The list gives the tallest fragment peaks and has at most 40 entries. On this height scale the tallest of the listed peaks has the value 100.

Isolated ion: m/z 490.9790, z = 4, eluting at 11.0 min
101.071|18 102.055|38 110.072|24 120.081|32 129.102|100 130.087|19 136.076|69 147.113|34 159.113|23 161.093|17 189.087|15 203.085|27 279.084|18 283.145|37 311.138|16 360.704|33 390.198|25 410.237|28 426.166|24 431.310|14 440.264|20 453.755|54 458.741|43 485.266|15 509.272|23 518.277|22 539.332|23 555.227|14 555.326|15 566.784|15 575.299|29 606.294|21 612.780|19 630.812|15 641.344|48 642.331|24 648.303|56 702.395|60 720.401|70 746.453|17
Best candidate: YFDEEQNESVSSDRKK (confidence 99%)
PTMs: none; Calculated mass: 1959.8810 Da; Intensity explained: 62%; Cleavages seen: 9 of 15; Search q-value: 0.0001; Precursor neutral mass: 1959.887 Da; Order not fixed by the main ion series: Y1-F2, E4-Q6, S11-D13, R14-K15
Annotated peaks: 101.071 = imm. Q, 102.055 = imm. E, 120.081 = imm. F, 129.102 = y1-H2O, 130.087 = y1-NH3, 136.076 = imm. Y, 147.113 = y1, 283.145 = a2, 311.138 = b2, 360.704 = y6++, 410.237 = y7++, 426.166 = b3, 431.310 = y3, 453.755 = y8++, 509.272 = y9-H2O++, 518.277 = y9++, 566.784 = y10-NH3++, 575.299 = y10++, 630.812 = y11-NH3++, 702.395 = y6-H2O, 720.401 = y6

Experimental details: The study's record names Nitratidesulfovibrio vulgaris str. Hildenborough and Methanococcus maripaludis S2. Conditions of this sample: treatment: monoculture; material: whole cells; medium: CCMA medium, anaerobic, 37 °C; time: stationary phase. The protease here was trypsin. Setup: Orbitrap Exploris 480, HCD.